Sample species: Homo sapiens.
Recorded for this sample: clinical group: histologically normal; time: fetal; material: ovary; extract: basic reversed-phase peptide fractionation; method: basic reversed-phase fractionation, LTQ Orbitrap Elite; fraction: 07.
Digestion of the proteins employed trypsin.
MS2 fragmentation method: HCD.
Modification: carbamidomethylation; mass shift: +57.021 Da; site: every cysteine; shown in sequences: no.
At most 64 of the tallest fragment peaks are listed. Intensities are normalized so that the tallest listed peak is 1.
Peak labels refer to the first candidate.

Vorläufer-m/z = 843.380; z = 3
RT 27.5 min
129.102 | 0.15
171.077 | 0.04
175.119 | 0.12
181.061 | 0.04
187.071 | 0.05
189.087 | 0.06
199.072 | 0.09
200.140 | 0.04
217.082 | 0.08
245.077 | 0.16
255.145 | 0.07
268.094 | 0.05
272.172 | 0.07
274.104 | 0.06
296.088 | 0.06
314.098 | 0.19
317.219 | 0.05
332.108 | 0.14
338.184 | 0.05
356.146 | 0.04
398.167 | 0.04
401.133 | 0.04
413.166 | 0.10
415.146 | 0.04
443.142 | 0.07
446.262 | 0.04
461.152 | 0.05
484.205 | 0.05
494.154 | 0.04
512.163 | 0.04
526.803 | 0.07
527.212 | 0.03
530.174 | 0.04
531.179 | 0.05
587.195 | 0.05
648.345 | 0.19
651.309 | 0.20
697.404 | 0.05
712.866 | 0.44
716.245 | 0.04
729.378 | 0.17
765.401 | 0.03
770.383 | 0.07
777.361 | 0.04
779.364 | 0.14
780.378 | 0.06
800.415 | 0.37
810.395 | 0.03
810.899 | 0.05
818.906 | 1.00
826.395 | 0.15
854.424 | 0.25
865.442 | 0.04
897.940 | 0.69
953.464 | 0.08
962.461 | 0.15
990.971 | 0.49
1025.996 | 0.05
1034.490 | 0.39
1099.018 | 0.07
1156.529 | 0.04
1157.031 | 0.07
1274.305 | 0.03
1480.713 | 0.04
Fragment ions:
- y1 +R, 175.119
- y2 +P, 272.172
- y6, 697.404
- y10++, 526.803
- y13++ +GGE, 648.345
- y14++ +E, 712.866
- y15++ +D, 770.383
- y16++ +P, 818.906
- y17++ +A, 854.424
- y18++ +S, 897.940
- y19++ +E, 962.461
- y20++ +G, 990.971
- y21++ +S, 1034.490
- y22++ +E, 1099.018
- y23++ +D, 1156.529
- b2 +ES, 217.082
- b3 +D, 332.108
- b4 +E, 461.152
- y2-NH3, 255.145
- y16-NH3++, 810.395
- y19-H2O++, 953.464
- b2-H2O, 199.072
- b3-H2O, 314.098
- b4-H2O, 443.142
- b5-H2O, 530.174
- b6-H2O, 587.195
- b7-H2O, 716.245
- a2, 189.087
- internal-GE, 187.071
- internal-DE, 245.077
- internal-ESG, 274.104
- internal-APDE, 413.166
- y16-NH3++ isotope, 810.899
- y23++ isotope, 1157.031
Peptide: ESDESGESAPDEGGEGARAPQSIPR (confident, 99%)
Mods: none | Molecular formula: C100H158N32O45 | Monoisotopic mass: 2527.1059 Da | Bonds covered: 15 of 24 | Species: Homo sapiens | Precursor neutral mass: 2527.118 Da | Order taken from the database: E1-S2, G13-E15, G16-A19, P20-I23